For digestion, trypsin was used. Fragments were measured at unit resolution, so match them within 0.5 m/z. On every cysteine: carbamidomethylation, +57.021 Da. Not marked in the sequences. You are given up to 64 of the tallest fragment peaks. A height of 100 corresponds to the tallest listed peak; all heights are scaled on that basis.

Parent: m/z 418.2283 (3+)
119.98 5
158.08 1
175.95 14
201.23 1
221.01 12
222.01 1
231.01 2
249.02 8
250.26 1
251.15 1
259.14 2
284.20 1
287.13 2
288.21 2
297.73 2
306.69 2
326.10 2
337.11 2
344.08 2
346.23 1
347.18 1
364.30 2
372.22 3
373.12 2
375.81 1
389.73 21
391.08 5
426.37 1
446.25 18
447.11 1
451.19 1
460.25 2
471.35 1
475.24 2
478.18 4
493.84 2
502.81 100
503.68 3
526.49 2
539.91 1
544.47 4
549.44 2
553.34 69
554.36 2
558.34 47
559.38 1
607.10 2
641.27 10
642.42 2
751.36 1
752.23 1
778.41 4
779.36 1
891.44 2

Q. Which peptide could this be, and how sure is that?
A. {"FTILHYSPFK": "99%"}

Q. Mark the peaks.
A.
mz,ion
502.81,y8^2
553.34,y9^2
389.73,y6^2
446.25,y7^2
221.01,a2
641.27,y5
249.02,b2
391.08,y3
778.41,y6
478.18,y4
544.47,y9-18^2
344.08,b3-18
642.42,y5 M+1
779.36,y6 M+1

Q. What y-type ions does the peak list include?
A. y3, y4, y5, y6, y7, y8 and y9.

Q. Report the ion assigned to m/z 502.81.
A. The signal at m/z 502.81 is annotated y8^2: the last 8 residues (ILHYSPFK), charge 2+.

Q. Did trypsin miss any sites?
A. None were missed.